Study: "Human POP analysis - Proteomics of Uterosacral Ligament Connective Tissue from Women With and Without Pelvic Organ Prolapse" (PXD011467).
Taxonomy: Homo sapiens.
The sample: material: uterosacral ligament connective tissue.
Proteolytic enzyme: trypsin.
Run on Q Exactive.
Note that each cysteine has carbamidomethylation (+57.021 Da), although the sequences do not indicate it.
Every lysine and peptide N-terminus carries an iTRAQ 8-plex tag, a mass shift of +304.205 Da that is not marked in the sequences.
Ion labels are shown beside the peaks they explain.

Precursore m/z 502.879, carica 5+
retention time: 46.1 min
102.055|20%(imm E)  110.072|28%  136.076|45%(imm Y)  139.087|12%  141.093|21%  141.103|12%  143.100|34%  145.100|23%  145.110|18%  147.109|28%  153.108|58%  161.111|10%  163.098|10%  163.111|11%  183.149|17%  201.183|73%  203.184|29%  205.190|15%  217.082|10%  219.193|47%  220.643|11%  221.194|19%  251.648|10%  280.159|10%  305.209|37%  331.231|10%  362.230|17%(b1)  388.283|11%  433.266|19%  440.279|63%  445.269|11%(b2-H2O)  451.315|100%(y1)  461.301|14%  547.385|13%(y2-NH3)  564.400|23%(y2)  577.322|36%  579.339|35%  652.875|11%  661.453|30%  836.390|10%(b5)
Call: GTEDELDKYSEALK, 90%
Modified residues: only the fixed ones; Cleavages seen: 4 of 13; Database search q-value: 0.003; Observed mass: 2509.359 Da